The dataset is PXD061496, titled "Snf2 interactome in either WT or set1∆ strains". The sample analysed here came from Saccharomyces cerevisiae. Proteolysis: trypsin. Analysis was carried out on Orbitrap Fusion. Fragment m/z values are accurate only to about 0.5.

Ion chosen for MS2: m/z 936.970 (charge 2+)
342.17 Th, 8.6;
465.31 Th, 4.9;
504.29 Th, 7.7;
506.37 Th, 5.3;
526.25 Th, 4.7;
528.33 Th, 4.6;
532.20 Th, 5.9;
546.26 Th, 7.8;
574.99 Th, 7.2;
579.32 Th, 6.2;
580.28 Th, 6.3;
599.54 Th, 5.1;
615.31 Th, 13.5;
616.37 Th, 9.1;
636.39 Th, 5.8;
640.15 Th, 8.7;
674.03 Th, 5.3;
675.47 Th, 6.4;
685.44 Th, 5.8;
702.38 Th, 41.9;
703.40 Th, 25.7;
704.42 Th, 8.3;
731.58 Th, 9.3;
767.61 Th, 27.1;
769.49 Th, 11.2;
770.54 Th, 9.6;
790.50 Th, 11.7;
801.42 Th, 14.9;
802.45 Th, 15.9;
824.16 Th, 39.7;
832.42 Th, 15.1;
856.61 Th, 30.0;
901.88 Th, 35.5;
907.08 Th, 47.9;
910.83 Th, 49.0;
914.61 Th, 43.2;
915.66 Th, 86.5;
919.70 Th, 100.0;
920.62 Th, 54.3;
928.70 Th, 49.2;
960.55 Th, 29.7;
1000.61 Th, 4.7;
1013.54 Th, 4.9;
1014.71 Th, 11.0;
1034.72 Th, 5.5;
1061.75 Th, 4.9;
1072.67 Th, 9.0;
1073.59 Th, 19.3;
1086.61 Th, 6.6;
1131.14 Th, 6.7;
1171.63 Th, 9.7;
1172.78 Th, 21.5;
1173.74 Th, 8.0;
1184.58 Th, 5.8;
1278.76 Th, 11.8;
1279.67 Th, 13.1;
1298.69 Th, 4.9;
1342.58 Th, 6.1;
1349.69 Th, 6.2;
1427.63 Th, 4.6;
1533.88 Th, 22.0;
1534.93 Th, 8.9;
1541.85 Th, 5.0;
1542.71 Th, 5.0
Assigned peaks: {"615.31": "y7", "702.38": "y8", "801.42": "y9", "914.61": "y10", "1013.54": "y11", "546.26": "b4", "1072.67": "b9", "1171.63": "b10", "1541.85": "b14", "685.44": "y8-NH3", "528.33": "b4-H2O", "832.42": "a7", "1542.71": "b14 isotope"}
Call: (+57.02)-IPDYQDAVIVSPDAGGAK
Confidence in the match: 30%
Runners-up: IPD(+57.02)YQDAVIVSPDAGGAK, 5%
Neutral mass: 1871.925 Da